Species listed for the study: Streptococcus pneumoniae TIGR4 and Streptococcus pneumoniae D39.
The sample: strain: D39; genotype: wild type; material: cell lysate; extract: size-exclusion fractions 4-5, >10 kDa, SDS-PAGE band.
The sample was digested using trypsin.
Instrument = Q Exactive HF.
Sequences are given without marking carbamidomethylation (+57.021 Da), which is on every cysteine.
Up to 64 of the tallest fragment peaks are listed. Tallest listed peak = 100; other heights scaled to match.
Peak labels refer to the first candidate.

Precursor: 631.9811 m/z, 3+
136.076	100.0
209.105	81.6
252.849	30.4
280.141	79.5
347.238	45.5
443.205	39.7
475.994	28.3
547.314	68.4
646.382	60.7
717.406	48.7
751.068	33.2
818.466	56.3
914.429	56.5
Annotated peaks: y5 = 547.314, y6 = 646.382, y7 = 717.406, y8 = 818.466, b2 = 209.105, b3 = 280.141, b4 = 443.205, immonium Y = 136.076
Proposed peptide: AHAYLNGADYTAVAESLK
ID confidence: good
Chemical formula: C84H128N22O28
Calculated monoisotopic mass: 1892.9268 Da
Bonds covered: 7 of 17
Measured neutral mass: 1892.921 Da
Order taken from the database: A1-H2, L5-Y10, A14-K18